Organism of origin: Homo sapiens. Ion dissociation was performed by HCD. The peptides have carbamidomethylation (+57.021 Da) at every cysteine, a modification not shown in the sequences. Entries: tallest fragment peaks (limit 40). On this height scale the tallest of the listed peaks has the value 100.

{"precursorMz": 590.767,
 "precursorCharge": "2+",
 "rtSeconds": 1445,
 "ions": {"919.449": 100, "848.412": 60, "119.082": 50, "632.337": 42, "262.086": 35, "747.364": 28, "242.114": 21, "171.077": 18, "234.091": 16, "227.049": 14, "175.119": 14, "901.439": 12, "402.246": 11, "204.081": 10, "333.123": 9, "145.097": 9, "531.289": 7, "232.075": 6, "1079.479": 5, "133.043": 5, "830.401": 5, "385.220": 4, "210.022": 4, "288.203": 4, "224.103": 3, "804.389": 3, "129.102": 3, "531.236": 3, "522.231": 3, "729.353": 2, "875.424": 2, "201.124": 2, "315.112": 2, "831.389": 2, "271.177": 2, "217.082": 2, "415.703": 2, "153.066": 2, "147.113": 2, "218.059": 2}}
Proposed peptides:
#1 TCATDTQ(+0.98)NIR (secure)
Calculated monoisotopic mass: 1179.5190 Da; Backbone bonds with an ion: 9 of 9; Neutral mass: 1179.519 Da
Peak identities:
133.043  imm C(cam)
175.119  y1
204.081  int(CA-CO)
217.082  int(TD)
232.075  int(CA)
234.091  a2
262.086  b2
271.177  y2-NH3
288.203  y2
315.112  b3-H2O
333.123  b3
385.220  y3-NH3
402.246  y3
415.703  y7-H2O²⁺
531.236  y9-H2O²⁺
531.289  y4
632.337  y5
729.353  y6-H2O
747.364  y6
830.401  y7-H2O
831.389  y7-NH3
848.412  y7
901.439  y8-H2O
919.449  y8
1079.479  y9